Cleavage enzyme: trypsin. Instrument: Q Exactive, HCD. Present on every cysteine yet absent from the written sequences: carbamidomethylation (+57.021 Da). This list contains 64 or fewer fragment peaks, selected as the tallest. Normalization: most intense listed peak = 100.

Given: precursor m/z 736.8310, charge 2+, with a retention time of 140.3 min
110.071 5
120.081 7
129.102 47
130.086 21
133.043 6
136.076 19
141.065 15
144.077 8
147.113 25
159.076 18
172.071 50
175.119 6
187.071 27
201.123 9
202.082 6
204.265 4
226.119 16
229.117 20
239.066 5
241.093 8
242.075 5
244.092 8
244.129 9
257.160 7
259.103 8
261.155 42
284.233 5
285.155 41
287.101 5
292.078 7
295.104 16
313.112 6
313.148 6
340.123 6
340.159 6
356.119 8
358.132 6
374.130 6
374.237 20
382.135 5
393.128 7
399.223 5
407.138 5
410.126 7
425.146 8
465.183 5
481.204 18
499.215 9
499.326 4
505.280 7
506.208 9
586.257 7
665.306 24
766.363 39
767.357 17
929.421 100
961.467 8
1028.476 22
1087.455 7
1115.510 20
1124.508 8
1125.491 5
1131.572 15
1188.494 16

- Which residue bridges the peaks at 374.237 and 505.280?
  The gap equals 131.043 and corresponds to methionine (M), which has a residue mass of 131.040.

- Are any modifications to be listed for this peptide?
  No.

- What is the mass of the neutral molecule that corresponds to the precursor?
  Multiplying (m/z − 1.00728) by 2 gives a neutral mass of 1471.647 Da.

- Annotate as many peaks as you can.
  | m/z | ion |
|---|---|
| 147.113 | y1 +K |
| 261.155 | y2 +N |
| 374.237 | y3 +L |
| 505.280 | y4 +M |
| 665.306 | y5 +C |
| 766.363 | y6 +T |
| 929.421 | y7 +Y |
| 1028.476 | y8 +V |
| 1115.510 | y9 +S |
| 187.071 | b2 +AD |
| 244.092 | b3 +G |
| 358.132 | b4 +N |
| 129.102 | y1-H2O |
| 130.086 | y1-NH3 |
| 244.129 | y2-NH3 |
| 340.123 | b4-H2O |
| 159.076 | a2 |
| 144.077 | internal-GN-CO |
| 172.071 | internal-GN |
| 202.082 | internal-NS |
| 241.093 | internal-GNS-H2O |
| 259.103 | internal-GNS |
| 292.078 | internal-CM |
| 374.130 | internal-DGNS |
| 393.128 | internal-TCM |
| 407.138 | internal-YTC-H2O |
| 425.146 | internal-YTC |
| 506.208 | internal-TCML |
| 133.043 | imm(C(cam)) |
| 136.076 | imm(Y) |

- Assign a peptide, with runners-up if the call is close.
  ADGNSVYTCMLNK [near certain]

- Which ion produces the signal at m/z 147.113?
  Ion: y1. m/z: 147.113. Corresponds to the last residue (K), charge 1+.

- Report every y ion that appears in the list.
  y1, y2, y3, y4, y5, y6, y7, y8 and y9.

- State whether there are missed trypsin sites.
  No.